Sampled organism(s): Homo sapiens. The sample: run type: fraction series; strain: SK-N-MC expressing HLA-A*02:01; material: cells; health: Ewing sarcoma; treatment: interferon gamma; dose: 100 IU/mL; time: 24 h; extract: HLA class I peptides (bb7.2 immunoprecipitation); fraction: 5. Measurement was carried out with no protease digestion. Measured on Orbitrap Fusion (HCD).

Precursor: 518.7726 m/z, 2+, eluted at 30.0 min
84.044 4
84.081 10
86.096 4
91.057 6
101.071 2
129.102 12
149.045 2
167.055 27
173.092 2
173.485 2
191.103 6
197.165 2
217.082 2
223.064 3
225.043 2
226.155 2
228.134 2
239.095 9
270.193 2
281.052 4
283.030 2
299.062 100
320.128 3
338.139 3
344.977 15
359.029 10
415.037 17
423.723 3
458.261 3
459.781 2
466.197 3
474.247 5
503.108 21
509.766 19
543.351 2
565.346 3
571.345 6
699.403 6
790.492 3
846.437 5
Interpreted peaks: immonium E-H2O at 84.044 | immonium K-NH3 at 84.081 | immonium L/I at 86.096 | immonium Q at 101.071 | y2-H2O+ at 173.092 | y2+ at 191.103 | y3-H2O+ at 320.128 | y3+ at 338.139 | b7++ at 423.723 | b4+ at 458.261 | y4+ at 466.197 | b8++ at 474.247 | precursor-H2O++ at 509.766 | a5+ at 543.351 | b5+ at 571.345 | b6+ at 699.403 | b7+ at 846.437
Candidate: KISEIQM[+15.9949]TA (almost certain)
Mods: oxidation on M7
Theoretical neutral mass: 1035.5270 Da
Matched intensity: 25%
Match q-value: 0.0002